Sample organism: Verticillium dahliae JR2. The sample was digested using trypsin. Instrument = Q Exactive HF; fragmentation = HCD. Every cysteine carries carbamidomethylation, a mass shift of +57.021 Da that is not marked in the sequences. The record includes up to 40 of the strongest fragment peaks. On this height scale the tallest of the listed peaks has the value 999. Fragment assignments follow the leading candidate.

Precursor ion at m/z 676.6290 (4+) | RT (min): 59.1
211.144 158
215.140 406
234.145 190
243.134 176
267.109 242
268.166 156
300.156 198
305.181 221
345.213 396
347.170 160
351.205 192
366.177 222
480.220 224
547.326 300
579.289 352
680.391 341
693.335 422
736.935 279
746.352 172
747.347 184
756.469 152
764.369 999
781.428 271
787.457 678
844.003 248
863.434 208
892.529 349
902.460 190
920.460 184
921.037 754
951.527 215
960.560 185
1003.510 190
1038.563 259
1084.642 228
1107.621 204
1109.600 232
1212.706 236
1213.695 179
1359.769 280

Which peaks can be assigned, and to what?
234.145 is y(2) +SK, 305.181 is y(3) +A, 756.469 is y(7), 1084.642 is y(10) +ATR, 1212.706 is y(11) +Q, 1359.769 is y(12) +F, 680.391 is y(12)²⁺, 736.935 is y(13)²⁺ +L, 787.457 is y(14)²⁺ +T, 844.003 is y(15)²⁺ +L, 892.529 is y(16)²⁺ +P, 921.037 is y(17)²⁺ +G, 267.109 is b(2) +EH, 366.177 is b(3) +V, 480.220 is b(4) +N, 579.289 is b(5) +V, 693.335 is b(6) +N, 347.170 is b(6)²⁺, 764.369 is b(7) +A, 863.434 is b(8) +V, 920.460 is b(9) +G, 746.352 is b(7)-H2O, 747.347 is b(7)-NH3, 211.144 is PL internal, 215.140 is LT internal, 268.166 is GPL internal

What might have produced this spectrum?
- EHVNVNAVGPLTLFQATRPLLQASK (prob. 98%)